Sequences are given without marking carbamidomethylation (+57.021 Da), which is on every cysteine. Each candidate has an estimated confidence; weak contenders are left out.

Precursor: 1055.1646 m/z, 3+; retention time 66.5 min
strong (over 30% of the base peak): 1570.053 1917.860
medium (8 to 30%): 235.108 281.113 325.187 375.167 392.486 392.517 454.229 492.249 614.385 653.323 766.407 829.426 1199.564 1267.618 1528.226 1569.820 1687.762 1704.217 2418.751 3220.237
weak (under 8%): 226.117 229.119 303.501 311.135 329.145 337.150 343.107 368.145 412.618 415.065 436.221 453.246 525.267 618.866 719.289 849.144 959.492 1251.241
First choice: YTQVVTHPSDAPNNYTEPGAVEAQLISFD
Reliability: highly likely
Alternative assignments: none close
Molecular formula: C140H207N35O49
Mass error: -2.0 ppm
Precursor neutral mass: 3162.472 Da
Order not fixed by the main ion series: Y1-V4, V5-H7, P8-A11, P12-Y15, T16-E17, P18-I26, F28-D29
Fragment assignments: 281.113 [y2] | 368.145 [y3] | 492.249 [b4] | 829.426 [b7] | 1199.564 [b11] | 1687.762 [b15] | 1917.860 [b17] | 375.167 [b3-H2O] | 226.117 [int PGA] | 311.135 [int EAQ-H2O] | 325.187 [int PGAV] | 329.145 [int EAQ] | 454.229 [int PGAVE] | 525.267 [int PGAVEA]

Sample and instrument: This sample is of Schistosoma mansoni origin. Conditions of this sample: material: esophageal fragment; time: adult, 45 days after mouse infection. The protease used was trypsin.